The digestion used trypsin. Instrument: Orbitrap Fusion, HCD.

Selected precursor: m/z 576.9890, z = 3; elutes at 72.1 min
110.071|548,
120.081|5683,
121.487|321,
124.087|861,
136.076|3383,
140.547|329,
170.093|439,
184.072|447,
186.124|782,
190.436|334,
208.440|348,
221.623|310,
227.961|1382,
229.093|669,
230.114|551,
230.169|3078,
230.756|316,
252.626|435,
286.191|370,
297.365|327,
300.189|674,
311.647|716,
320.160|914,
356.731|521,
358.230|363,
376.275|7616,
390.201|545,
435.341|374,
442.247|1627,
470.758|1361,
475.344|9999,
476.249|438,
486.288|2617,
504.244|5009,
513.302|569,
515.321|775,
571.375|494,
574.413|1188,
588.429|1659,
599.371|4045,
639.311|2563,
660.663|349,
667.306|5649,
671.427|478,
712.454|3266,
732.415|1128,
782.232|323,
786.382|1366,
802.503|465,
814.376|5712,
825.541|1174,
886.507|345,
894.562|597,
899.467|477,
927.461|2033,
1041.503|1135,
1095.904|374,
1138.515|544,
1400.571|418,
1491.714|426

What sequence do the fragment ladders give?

Precursor (3+) at m/z 576.9890: neutral mass 1727.945 Da.

The y ions, taken from the C-terminus, build up from water plus a proton (19.018):
y1 376.275: +357.257 = K(+229.16)
y2 475.344: +99.069 = V
y3 574.413: +99.069 = V
y5 802.503: +228.090 = a mass that would fit M + P, or N + N
Last y ion to whole peptide (MH+): 926.45 = an unread stretch

b fragments, read from the N-terminus, starting with one proton (1.007):
b1 390.201: +389.194 = C(+57.02) with the terminal +229.16
b2 504.244: +114.043 = N
b3 667.306: +163.062 = Y
b4 814.376: +147.070 = F
b5 927.461: +113.085 = L/I
b6 1041.503: +114.042 = N

From b 1041.503, y 574.413 and the neutral mass: 114.04 = N

The assignment is [+229.1629]-C[+57.0215]NYFLNNVVK[+229.1629], and calculation gives its mass as 1727.943 Da. The ladders do not distinguish L from I.

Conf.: confident
Fragment ions:
y2 475.344
y1 376.275
b4 814.376
immonium F 120.081
b3 667.306
b2 504.244
immonium Y 136.076
tag ion 230.169
a3 639.311
b5 927.461
a4 786.382
y3 574.413
b6 1041.503
int(NN) 229.093
b1 390.201
b7-NH3 1138.515
y4-NH3 671.427
a5 899.467
y5 802.503
a2 476.249